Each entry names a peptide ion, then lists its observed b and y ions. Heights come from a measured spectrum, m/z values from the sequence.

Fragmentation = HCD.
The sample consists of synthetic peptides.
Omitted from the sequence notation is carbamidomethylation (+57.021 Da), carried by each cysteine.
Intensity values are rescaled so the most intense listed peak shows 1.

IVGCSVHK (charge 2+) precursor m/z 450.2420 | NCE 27
MZ=147.113|INT=0.03 y1, MZ=213.160|INT=0.23 b2, MZ=284.172|INT=0.09 y2, MZ=344.166|INT=0.05 y6²⁺, MZ=393.700|INT=0.15 y7²⁺
MZ=470.272|INT=0.02 y4, MZ=630.303|INT=0.03 y5, MZ=687.324|INT=1.00 y6, MZ=753.371|INT=0.01 b7, MZ=786.393|INT=0.25 y7

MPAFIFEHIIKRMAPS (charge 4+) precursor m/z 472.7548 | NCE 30
MZ=106.050|INT=0.12 y1, MZ=203.103|INT=0.64 y2, MZ=229.101|INT=0.03 b2, MZ=274.140|INT=0.03 y3, MZ=300.138|INT=0.09 b3
MZ=351.539|INT=0.04 y9³⁺, MZ=401.734|INT=0.06 y7²⁺, MZ=447.206|INT=0.10 b4, MZ=458.276|INT=0.17 y8²⁺, MZ=481.271|INT=0.08 y12³⁺
MZ=526.805|INT=0.52 y9²⁺, MZ=530.294|INT=0.09 y13³⁺, MZ=553.973|INT=0.08 y14³⁺, MZ=560.290|INT=0.07 b5, MZ=561.281|INT=0.11 y5
MZ=586.324|INT=0.81 y15³⁺, MZ=591.327|INT=0.26 y10²⁺, MZ=664.861|INT=0.97 y11²⁺, MZ=689.376|INT=0.22 y6, MZ=721.403|INT=0.77 y12²⁺
MZ=742.416|INT=0.07 b12²⁺, MZ=794.937|INT=1.00 y13²⁺, MZ=802.460|INT=0.45 y7, MZ=830.456|INT=0.79 y14²⁺, MZ=915.544|INT=0.21 y8
MZ=1052.603|INT=0.10 y9, MZ=1181.646|INT=0.04 y10, MZ=1328.714|INT=0.04 y11

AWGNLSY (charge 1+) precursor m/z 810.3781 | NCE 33
MZ=182.081|INT=0.07 y1, MZ=258.124|INT=1.00 b2, MZ=269.113|INT=0.21 y2, MZ=315.145|INT=0.17 b3, MZ=382.197|INT=0.07 y3
MZ=429.188|INT=0.51 b4, MZ=542.272|INT=0.57 b5, MZ=629.304|INT=0.12 b6

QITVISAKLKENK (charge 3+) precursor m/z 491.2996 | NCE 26
MZ=147.113|INT=0.03 y1, MZ=242.150|INT=0.25 b2, MZ=261.156|INT=0.04 y2, MZ=343.198|INT=0.03 b3, MZ=442.266|INT=0.02 b4
MZ=459.274|INT=0.04 y8²⁺, MZ=515.816|INT=0.14 y9²⁺, MZ=518.293|INT=0.02 y4, MZ=565.351|INT=0.10 y10²⁺, MZ=615.874|INT=1.00 y11²⁺
MZ=631.377|INT=0.03 y5, MZ=663.393|INT=0.02 b12²⁺, MZ=917.541|INT=0.03 y8, MZ=1030.625|INT=0.02 y9

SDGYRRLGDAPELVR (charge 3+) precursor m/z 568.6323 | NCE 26
MZ=175.119|INT=0.21 y1, MZ=203.066|INT=0.03 b2, MZ=307.187|INT=0.08 y5²⁺, MZ=368.180|INT=0.03 b6²⁺, MZ=387.271|INT=0.11 y3
MZ=510.746|INT=1.00 b9²⁺, MZ=546.265|INT=0.11 b10²⁺, MZ=613.367|INT=0.16 y5, MZ=659.313|INT=0.18 b12²⁺, MZ=684.404|INT=0.37 y6
MZ=715.855|INT=0.16 b13²⁺, MZ=751.415|INT=0.05 y13²⁺, MZ=765.389|INT=0.24 b14²⁺

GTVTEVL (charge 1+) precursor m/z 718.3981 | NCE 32
MZ=132.102|INT=0.26 y1, MZ=159.076|INT=0.33 b2, MZ=231.170|INT=0.79 y2, MZ=258.145|INT=0.31 b3, MZ=359.193|INT=1.00 b4
MZ=360.213|INT=0.10 y3, MZ=488.235|INT=0.83 b5, MZ=587.304|INT=0.24 b6

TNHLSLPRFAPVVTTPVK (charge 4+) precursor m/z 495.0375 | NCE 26
MZ=147.113|INT=0.05 y1, MZ=216.098|INT=0.01 b2, MZ=246.181|INT=0.01 y2, MZ=273.168|INT=0.01 y5²⁺, MZ=322.703|INT=0.03 y6²⁺
MZ=343.234|INT=0.29 y3, MZ=353.157|INT=0.07 b3, MZ=379.877|INT=0.05 b10³⁺, MZ=412.228|INT=0.02 b11³⁺, MZ=444.282|INT=0.12 y4
MZ=466.241|INT=0.05 b4, MZ=533.793|INT=0.03 b9²⁺, MZ=545.329|INT=0.50 y5, MZ=553.273|INT=0.02 b5, MZ=569.312|INT=1.00 b10²⁺
MZ=617.838|INT=0.18 b11²⁺, MZ=644.398|INT=0.29 y6, MZ=656.393|INT=0.07 y12²⁺, MZ=666.357|INT=0.02 b6, MZ=667.372|INT=0.74 b12²⁺
MZ=716.907|INT=0.07 b13²⁺, MZ=743.466|INT=0.02 y7, MZ=767.430|INT=0.02 b14²⁺, MZ=1137.616|INT=0.02 b10

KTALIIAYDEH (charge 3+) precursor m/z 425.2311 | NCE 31
MZ=156.077|INT=1.00 y1, MZ=230.150|INT=0.05 b2, MZ=282.108|INT=0.04 y4²⁺, MZ=285.119|INT=0.30 y2, MZ=301.187|INT=0.04 b3
MZ=317.627|INT=0.02 y5²⁺, MZ=400.146|INT=0.38 y3, MZ=414.271|INT=0.47 b4, MZ=527.355|INT=0.94 b5, MZ=563.210|INT=0.45 y4
MZ=634.247|INT=0.65 y5, MZ=640.439|INT=0.17 b6, MZ=711.476|INT=0.02 b7, MZ=747.331|INT=0.10 y6

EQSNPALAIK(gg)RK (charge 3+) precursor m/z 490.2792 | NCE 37
MZ=147.113|INT=0.03 y1, MZ=258.108|INT=0.05 b2, MZ=303.214|INT=0.07 y2, MZ=329.722|INT=0.04 y4²⁺, MZ=365.240|INT=0.10 y5²⁺
MZ=421.782|INT=0.24 y6²⁺, MZ=457.301|INT=0.19 y7²⁺, MZ=459.183|INT=0.03 b4, MZ=505.827|INT=1.00 y8²⁺, MZ=545.352|INT=0.22 y3
MZ=562.849|INT=0.06 y9²⁺, MZ=606.365|INT=0.06 y10²⁺, MZ=658.436|INT=0.31 y4, MZ=729.473|INT=0.73 y5, MZ=842.557|INT=0.55 y6
MZ=913.594|INT=0.32 y7, MZ=1010.647|INT=0.20 y8

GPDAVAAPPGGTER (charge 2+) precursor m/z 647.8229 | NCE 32
MZ=155.081|INT=0.04 b2, MZ=175.119|INT=0.04 y1, MZ=270.108|INT=0.22 b3, MZ=341.146|INT=0.25 b4, MZ=357.182|INT=0.04 y7²⁺
MZ=440.214|INT=0.09 b5, MZ=511.251|INT=0.09 b6, MZ=519.252|INT=0.04 y5, MZ=582.288|INT=0.09 b7, MZ=616.305|INT=0.06 y6
MZ=713.358|INT=1.00 y7, MZ=784.395|INT=0.38 y8, MZ=855.432|INT=0.73 y9, MZ=954.500|INT=0.18 y10, MZ=1025.537|INT=0.03 y11
MZ=1140.564|INT=0.02 y12

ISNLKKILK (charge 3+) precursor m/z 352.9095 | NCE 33
MZ=147.113|INT=1.00 y1, MZ=201.123|INT=0.06 b2, MZ=260.197|INT=0.53 y2, MZ=315.166|INT=0.25 b3, MZ=315.239|INT=0.02 y5²⁺
MZ=342.724|INT=0.03 b6²⁺, MZ=371.781|INT=0.15 y6²⁺, MZ=373.281|INT=0.29 y3, MZ=399.266|INT=0.04 b7²⁺, MZ=428.803|INT=0.13 y7²⁺
MZ=472.319|INT=0.53 y8²⁺, MZ=501.376|INT=0.42 y4, MZ=556.345|INT=0.03 b5, MZ=629.471|INT=0.49 y5, MZ=684.440|INT=0.33 b6
MZ=742.555|INT=0.32 y6, MZ=797.524|INT=0.16 b7, MZ=856.598|INT=0.02 y7